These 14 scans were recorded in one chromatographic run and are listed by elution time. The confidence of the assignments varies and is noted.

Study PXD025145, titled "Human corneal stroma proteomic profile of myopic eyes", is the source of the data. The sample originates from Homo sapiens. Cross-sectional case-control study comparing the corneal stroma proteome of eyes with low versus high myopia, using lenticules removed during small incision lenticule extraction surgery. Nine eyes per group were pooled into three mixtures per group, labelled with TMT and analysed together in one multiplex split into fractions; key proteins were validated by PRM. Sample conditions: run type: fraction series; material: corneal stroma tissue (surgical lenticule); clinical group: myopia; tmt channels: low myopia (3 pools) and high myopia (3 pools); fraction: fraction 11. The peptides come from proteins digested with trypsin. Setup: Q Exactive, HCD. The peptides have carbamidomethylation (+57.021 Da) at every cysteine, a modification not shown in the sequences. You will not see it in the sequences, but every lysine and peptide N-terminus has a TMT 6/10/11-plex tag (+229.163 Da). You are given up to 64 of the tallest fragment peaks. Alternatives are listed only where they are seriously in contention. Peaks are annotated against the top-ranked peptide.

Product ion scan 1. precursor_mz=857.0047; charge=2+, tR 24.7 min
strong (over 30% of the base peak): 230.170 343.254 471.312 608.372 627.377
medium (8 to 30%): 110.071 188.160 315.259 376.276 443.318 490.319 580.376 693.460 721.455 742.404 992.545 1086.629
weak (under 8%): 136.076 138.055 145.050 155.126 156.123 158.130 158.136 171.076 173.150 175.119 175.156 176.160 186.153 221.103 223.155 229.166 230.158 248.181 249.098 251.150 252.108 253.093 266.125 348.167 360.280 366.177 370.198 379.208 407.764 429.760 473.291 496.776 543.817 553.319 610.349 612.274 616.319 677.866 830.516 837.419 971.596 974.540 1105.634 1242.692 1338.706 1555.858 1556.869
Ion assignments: 376.276 y_1, 490.319 y_2, 627.377 y_3, 742.404 y_4, 992.545 y_6, 496.776 y_6(2+), 1105.634 y_7, 553.319 y_7(2+), 1242.692 y_8, 343.254 b_1, 471.312 b_2, 608.372 b_3, 721.455 b_4, 429.760 b_5(2+), 971.596 b_6, 1086.629 b_7, 543.817 b_7(2+), 473.291 y_2-NH3, 610.349 y_3-NH3, 974.540 y_6-H2O, 315.259 a_1, 443.318 a_2, 580.376 a_3, 693.460 a_4, 223.155 internal HL-CO, 251.150 internal HL, 252.108 internal HN, 253.093 internal DH, 266.125 internal QH, 366.177 internal HLD, 379.208 internal QHL, 110.071 Imm-H, 230.170 cleaved tag
Interpretation: LQHLHLDHNK
Certainty: firm, 99%
Next best: none found

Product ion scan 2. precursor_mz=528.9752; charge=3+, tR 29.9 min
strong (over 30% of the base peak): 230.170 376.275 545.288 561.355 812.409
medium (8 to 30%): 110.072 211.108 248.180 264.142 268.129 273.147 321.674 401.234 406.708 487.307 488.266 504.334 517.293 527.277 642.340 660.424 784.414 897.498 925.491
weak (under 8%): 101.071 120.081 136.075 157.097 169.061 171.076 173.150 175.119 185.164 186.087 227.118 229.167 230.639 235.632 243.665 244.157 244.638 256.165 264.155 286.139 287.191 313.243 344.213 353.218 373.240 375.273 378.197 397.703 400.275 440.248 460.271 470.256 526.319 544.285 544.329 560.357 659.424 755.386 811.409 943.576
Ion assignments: 376.275 y_1, 504.334 y_2, 561.355 y_3, 660.424 y_4, 943.576 y_7, 287.191 b_1, 401.234 b_2, 488.266 b_3, 545.288 b_4, 642.340 b_5, 755.386 b_6, 812.409 b_7, 925.491 b_8, 487.307 y_2-NH3, 244.157 y_2-NH3(2+), 544.329 y_3-NH3, 470.256 b_3-H2O, 527.277 b_4-H2O, 373.240 a_2, 460.271 a_3, 517.293 a_4, 784.414 a_7, 897.498 a_8, 157.097 internal VG, 171.076 internal P[Oxidation]G, 186.087 internal GQ, 211.108 internal PP[Oxidation], 268.129 internal GPP[Oxidation], 440.248 internal P[Oxidation]GIVG, 101.071 Imm-Q, 230.170 cleaved tag
Interpretation: GNSGPP[Oxidation]GIVGQK
Certainty: good, 90%
Next best: none found

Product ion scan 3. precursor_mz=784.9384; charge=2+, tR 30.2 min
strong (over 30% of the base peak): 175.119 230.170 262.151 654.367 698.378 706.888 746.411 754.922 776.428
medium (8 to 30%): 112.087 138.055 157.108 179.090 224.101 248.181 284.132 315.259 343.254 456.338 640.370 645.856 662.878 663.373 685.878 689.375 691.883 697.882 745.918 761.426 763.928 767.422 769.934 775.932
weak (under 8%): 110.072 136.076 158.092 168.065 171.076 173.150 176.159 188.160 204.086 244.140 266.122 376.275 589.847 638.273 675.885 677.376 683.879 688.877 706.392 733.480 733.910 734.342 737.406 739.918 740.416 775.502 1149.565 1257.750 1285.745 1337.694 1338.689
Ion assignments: 175.119 y_1, 262.151 y_2, 343.254 b_1, 456.338 b_2, 775.502 b_4, 654.367 b_10(2+), 697.882 b_11(2+), 157.108 y_1-H2O, 158.092 y_1-NH3, 244.140 y_2-H2O, 645.856 b_10-NH3(2+), 688.877 b_11-H2O(2+), 689.375 b_11-NH3(2+), 315.259 a_1, 775.932 parent-H2O(2+), 776.428 parent-NH3(2+), 112.087 Imm-R-NH3, 136.076 Imm-Y, 230.170 cleaved tag
Interpretation: IIYRPVAGGESR plus a sodium ion in place of a proton (+21.982 Da), site not determined
Certainty: tentative, 40%
Next best: anything else [tentative, 60%]

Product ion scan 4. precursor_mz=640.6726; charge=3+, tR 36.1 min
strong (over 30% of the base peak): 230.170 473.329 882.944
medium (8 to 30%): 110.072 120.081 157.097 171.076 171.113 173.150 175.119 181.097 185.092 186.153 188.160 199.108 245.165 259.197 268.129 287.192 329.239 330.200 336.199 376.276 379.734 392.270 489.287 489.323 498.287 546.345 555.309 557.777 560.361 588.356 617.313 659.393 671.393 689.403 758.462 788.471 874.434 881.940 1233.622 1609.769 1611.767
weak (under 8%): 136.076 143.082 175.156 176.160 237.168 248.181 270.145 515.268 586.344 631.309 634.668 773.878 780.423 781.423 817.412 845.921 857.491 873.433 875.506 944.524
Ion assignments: 376.276 y_1, 489.323 y_2, 245.165 y_2(2+), 546.345 y_3, 659.393 y_4, 330.200 y_4(2+), 817.412 y_14(2+), 287.192 b_1, 259.197 a_1, 634.668 parent-H2O(3+), 230.170 cleaved tag
Interpretation: GEM[Oxidation]GVAGPM[Oxidation]GLP[Oxidation]GP[Oxidation]K
Certainty: speculative, 20%
Next best: GEM[Oxidation]GVAGP[Oxidation]MGLP[Oxidation]GP[Oxidation]K [speculative, 5%]; anything else [fair, 75%]

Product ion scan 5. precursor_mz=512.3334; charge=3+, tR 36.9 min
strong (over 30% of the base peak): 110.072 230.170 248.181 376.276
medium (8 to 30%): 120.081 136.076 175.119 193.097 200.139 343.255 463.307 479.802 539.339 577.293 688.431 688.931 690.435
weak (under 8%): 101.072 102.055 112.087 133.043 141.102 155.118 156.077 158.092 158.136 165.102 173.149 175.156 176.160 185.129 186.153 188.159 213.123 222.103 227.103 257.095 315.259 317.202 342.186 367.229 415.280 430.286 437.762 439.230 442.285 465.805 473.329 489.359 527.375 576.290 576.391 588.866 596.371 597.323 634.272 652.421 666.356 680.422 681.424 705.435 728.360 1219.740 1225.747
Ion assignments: 376.276 y_1, 463.307 y_2, 576.391 y_3, 705.435 y_4, 596.371 y_6(2+), 343.255 b_1, 415.280 b_3(2+), 479.802 b_4(2+), 315.259 a_1, 102.055 Imm-E, 230.170 cleaved tag
Interpretation: LKEEISK as its M+1 isotope
Certainty: fair, 75%
Next best: LEKEISK as its M+1 isotope [speculative, 25%]

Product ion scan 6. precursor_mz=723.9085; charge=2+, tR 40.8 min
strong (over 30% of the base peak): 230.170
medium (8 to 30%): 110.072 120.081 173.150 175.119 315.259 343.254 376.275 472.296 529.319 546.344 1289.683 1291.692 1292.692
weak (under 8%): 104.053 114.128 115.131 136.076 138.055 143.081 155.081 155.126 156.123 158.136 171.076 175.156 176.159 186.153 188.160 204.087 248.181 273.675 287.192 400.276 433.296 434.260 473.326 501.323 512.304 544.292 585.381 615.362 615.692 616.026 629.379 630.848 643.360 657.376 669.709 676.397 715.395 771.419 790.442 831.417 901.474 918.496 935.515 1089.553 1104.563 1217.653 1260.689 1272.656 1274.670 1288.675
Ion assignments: 376.275 y_1, 676.397 y_3, 790.442 y_4, 1104.563 y_7, 343.254 b_1, 400.276 b_2, 529.319 b_3, 657.376 b_4, 771.419 b_5, 918.496 b_6, 512.304 y_2-NH3, 315.259 a_1, 501.323 a_3, 629.379 a_4, 715.395 parent-NH3(2+), 110.072 Imm-H, 120.081 Imm-F, 230.170 cleaved tag
Interpretation: LGEQNFH[Oxidation]K
Certainty: fair, 75%
Next best: anything else [speculative, 25%]

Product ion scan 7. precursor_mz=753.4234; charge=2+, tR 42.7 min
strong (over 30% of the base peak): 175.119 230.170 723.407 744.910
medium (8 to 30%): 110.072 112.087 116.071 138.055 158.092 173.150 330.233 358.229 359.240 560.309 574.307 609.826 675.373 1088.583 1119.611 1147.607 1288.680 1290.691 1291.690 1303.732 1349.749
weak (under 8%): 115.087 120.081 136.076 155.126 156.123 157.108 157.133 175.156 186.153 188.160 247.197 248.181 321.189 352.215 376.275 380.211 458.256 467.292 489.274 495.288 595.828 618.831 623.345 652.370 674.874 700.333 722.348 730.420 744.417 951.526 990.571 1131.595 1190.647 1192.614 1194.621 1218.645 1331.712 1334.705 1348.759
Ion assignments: 175.119 y_1, 359.240 y_3, 358.229 b_1, 495.288 b_2, 623.345 b_3, 1147.607 b_7, 574.307 b_7(2+), 1218.645 b_8, 609.826 b_8(2+), 157.108 y_1-H2O, 158.092 y_1-NH3, 1131.595 y_9-NH3, 330.233 a_1, 467.292 a_2, 1119.611 a_7, 1190.647 a_8, 744.417 parent-H2O(2+), 744.910 parent-NH3(2+), 110.072 Imm-H, 112.087 Imm-R-NH3, 120.081 Imm-F, 230.170 cleaved tag
Interpretation: QHQIIFEAIR, carrying a sodium ion in place of a proton (+21.982 Da) at an undetermined site
Certainty: good, 90%
Next best: none found

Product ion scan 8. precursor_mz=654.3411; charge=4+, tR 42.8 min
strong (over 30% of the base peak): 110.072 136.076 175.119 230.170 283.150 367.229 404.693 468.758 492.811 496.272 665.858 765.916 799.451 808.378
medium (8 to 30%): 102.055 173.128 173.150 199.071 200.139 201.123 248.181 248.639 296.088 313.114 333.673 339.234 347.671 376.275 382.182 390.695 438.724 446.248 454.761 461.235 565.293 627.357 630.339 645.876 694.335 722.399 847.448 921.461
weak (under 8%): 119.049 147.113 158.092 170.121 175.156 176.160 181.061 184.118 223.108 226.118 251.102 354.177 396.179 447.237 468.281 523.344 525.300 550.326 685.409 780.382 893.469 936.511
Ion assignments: 175.119 y_1, 627.357 y_5, 492.811 y_6(2+), 550.326 y_7(2+), 630.339 y_8(2+), 665.858 y_9(2+), 722.399 y_10(2+), 765.916 y_11(2+), 847.448 y_12(2+), 367.229 b_1, 184.118 b_1(2+), 496.272 b_2, 248.639 b_2(2+), 565.293 b_3, 283.150 b_3(2+), 694.335 b_4, 347.671 b_4(2+), 808.378 b_5, 404.693 b_5(2+), 921.461 b_6, 461.235 b_6(2+), 158.092 y_1-NH3, 396.179 b_5-NH3(2+), 339.234 a_1, 468.281 a_2, 780.382 a_5, 893.469 a_6, 173.128 internal SI-CO, 181.061 internal ES[Dehydrated]-H2O, 199.071 internal ES[Dehydrated], 201.123 internal SI, 223.108 internal YS-CO, 226.118 internal PQ, 251.102 internal YS, 313.114 internal S[Dehydrated]EN, 354.177 internal PQQ, 102.055 Imm-E, 110.072 Imm-H, 136.076 Imm-Y, 230.170 cleaved tag
Interpretation: HES[Dehydrated]ENLYSIACDKPQQVR
Certainty: good, 85%
Next best: anything else [speculative, 15%]

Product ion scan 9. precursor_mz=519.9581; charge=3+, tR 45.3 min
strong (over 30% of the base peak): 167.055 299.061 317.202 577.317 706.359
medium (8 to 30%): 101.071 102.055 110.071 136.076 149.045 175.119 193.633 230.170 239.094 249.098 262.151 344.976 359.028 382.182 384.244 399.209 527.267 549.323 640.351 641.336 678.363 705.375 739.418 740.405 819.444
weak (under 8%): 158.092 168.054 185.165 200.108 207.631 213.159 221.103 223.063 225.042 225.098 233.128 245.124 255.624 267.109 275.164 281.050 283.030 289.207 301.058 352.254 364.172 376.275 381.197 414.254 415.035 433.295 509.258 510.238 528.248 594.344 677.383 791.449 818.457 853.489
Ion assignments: 175.119 y_1, 262.151 y_2, 399.209 y_3, 200.108 y_3(2+), 527.267 y_4, 640.351 y_5, 739.418 y_6, 317.202 b_1, 414.254 b_2, 577.317 b_3, 706.359 b_4, 819.444 b_5, 158.092 y_1-NH3, 245.124 y_2-NH3, 381.197 y_3-H2O, 382.182 y_3-NH3, 509.258 y_4-H2O, 510.238 y_4-NH3, 255.624 y_4-NH3(2+), 289.207 a_1, 549.323 a_3, 678.363 a_4, 791.449 a_5, 185.165 internal LV-CO, 213.159 internal LV, 225.098 internal HS, 101.071 Imm-Q, 110.071 Imm-H, 136.076 Imm-Y, 230.170 cleaved tag
Interpretation: SPYQ[Deamidated]LVLQHSR
Certainty: fair, 75%
Next best: SPYQLVLQ[Deamidated]HSR [speculative, 5%]; anything else [speculative, 20%]

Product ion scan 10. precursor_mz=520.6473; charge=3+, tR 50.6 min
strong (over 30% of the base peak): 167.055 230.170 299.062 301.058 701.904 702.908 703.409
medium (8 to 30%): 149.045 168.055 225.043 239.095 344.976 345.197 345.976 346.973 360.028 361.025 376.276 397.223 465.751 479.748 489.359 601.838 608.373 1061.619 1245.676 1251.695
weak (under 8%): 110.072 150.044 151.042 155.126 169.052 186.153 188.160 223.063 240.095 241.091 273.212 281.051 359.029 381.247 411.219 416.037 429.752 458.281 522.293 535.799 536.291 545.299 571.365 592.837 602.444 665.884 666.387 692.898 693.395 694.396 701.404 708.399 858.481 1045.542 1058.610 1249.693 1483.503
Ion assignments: none
Interpretation: unidentified

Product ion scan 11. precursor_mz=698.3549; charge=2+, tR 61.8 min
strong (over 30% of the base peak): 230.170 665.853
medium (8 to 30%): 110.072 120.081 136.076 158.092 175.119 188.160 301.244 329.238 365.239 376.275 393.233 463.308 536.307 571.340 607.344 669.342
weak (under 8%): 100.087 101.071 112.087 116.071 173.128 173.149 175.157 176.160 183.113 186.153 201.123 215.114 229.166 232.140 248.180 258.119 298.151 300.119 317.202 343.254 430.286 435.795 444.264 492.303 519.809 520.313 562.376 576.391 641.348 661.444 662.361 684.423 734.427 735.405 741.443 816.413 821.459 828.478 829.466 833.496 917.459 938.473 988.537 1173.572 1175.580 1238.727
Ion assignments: 175.119 y_1, 232.140 y_2, 393.233 b_1, 669.342 b_3, 816.413 b_4, 917.459 b_5, 158.092 y_1-NH3, 215.114 y_2-NH3, 662.361 y_6-CH4SO, 938.473 y_8-CH4SO, 365.239 a_1, 641.348 a_3, 665.853 parent-CH4SO(2+), 112.087 Imm-R-NH3, 120.081 Imm-F, 136.076 Imm-Y, 230.170 cleaved tag
Interpretation: YFEFTVM[Oxidation]GR as its M+1 isotope
Certainty: good, 85%
Next best: anything else [speculative, 15%]

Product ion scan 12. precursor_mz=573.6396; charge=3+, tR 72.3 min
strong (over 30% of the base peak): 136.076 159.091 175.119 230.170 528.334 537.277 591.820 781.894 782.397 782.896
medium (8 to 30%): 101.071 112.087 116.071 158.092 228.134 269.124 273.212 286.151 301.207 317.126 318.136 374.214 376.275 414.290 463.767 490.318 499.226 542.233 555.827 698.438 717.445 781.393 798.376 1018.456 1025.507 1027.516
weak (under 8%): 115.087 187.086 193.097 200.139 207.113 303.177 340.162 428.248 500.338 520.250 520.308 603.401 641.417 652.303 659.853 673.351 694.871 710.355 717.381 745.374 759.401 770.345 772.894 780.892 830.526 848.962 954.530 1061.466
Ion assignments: none
Interpretation: no peptide assigned

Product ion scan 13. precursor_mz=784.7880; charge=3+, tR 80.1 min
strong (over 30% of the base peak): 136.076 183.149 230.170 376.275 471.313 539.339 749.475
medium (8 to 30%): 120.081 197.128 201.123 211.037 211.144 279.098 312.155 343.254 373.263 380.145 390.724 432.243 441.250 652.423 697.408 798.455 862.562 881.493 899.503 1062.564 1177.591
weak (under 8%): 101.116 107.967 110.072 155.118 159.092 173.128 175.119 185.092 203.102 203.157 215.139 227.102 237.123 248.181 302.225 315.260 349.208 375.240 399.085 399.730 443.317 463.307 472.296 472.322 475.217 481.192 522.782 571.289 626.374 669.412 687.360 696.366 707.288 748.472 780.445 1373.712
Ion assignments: 376.275 y_1, 539.339 y_2, 652.423 y_3, 749.475 y_4, 375.240 y_4(2+), 862.562 y_5, 343.254 b_1, 471.313 b_2, 697.408 b_4, 798.455 b_5, 899.503 b_6, 1062.564 b_7, 1177.591 b_8, 780.445 b_5-H2O, 881.493 b_6-H2O, 1373.712 b_10-H2O, 315.260 a_1, 443.317 a_2, 669.412 a_4, 173.128 internal TV-CO, 183.149 internal LP-CO, 185.092 internal TT-H2O, 197.128 internal IT-H2O, 201.123 internal TV, 203.102 internal TT, 211.144 internal LP, 215.139 internal IT, 227.102 internal PQ[Deamidated], 279.098 internal YD, 380.145 internal TYD, 481.192 internal TTYD, 707.288 internal PQ[Deamidated]TTYD, 136.076 Imm-Y, 230.170 cleaved tag
Interpretation: LQPQ[Deamidated]TTYDITVLPIYK
Certainty: good, 85%
Next best: LQ[Deamidated]PQTTYDITVLPIYK [speculative, 10%]

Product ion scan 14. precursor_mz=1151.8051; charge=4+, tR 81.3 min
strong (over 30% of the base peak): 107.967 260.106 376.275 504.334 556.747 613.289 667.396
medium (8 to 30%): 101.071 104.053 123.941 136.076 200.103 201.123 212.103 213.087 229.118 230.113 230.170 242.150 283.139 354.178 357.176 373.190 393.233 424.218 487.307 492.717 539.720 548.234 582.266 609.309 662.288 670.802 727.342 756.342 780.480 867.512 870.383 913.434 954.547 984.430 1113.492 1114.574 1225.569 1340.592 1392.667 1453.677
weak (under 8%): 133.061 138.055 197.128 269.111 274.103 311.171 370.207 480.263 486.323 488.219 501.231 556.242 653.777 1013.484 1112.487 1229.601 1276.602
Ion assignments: 376.275 y_1, 504.334 y_2, 667.396 y_3, 780.480 y_4, 867.512 y_5, 954.547 y_6, 1114.574 y_7, 1229.601 y_8, 1392.667 y_9, 393.233 b_1, 480.263 b_2, 609.309 b_3, 756.342 b_4, 870.383 b_5, 984.430 b_6, 1112.487 b_7, 1225.569 b_8, 1340.592 b_9, 1453.677 b_10, 486.323 y_2-H2O, 487.307 y_2-NH3, 1276.602 b_9-CH4SO, 200.103 internal QA, 201.123 internal TV, 212.103 internal QT-H2O, 229.118 internal ID, 230.113 internal QT, 242.150 internal QI, 260.106 internal MQ, 274.103 internal SAD, 357.176 internal QID, 370.207 internal QLQ, 373.190 internal IMQ, 488.219 internal DIMQ, 101.071 Imm-Q, 104.053 Imm-M, 136.076 Imm-Y, 230.170 cleaved tag, 1113.492 b_7+i
Interpretation: YSEM[Oxidation]NNQIDIMQLQAAQTVTQTSADAIYDCSSLYQK as its M+1 isotope
Certainty: fair, 75%
Next best: YSEM[Oxidation]NNQIDIMQLQ[Deamidated]AAQTVTQTSADAIYDCSSLYQK [speculative, 10%]; YSEM[Oxidation]NNQIDIMQLQAAQ[Deamidated]TVTQTSADAIYDCSSLYQK [speculative, 5%]; YSEM[Oxidation]NNQIDIMQLQAAQTVTQ[Deamidated]TSADAIYDCSSLYQK [speculative, 5%]